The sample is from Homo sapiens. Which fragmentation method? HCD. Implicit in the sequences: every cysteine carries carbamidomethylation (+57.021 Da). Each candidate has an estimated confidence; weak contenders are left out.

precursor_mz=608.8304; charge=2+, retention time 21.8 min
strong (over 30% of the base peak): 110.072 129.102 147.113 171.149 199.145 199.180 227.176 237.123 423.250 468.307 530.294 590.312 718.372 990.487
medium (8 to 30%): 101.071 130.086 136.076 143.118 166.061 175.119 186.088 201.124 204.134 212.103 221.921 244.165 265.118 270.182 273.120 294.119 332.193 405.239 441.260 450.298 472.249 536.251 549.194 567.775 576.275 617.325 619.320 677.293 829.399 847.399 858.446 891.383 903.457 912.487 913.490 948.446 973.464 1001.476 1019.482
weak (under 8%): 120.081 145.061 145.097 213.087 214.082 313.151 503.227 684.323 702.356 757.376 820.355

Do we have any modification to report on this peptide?
No, nothing to report.

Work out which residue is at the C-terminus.
K, that is, lysine.

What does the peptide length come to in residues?
12 residues.

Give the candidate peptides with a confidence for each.
LLSGQTSPTNAK
Conf.: 99%

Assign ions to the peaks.
101.07 → imm Q
129.10 → y1-H2O
130.09 → y1-NH3
147.11 → y1
199.18 → a2
201.12 → y2-NH3
227.18 → b2
273.12 → internal-SGQ
313.15 → internal-PTN
332.19 → y3
530.29 → y5
617.33 → y6
718.37 → y7
829.40 → y8-NH3
903.46 → y9
973.46 → y10-NH3
990.49 → y10

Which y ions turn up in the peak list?
y1, y3, y5, y6, y7, y9 and y10.

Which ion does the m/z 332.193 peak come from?
Peak m/z 332.193 -> y3: the last 3 residues (NAK), charge 1+.

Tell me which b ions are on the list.
b2.

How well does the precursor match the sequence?
The error is +0.3 ppm relative to the theoretical m/z of 608.8302.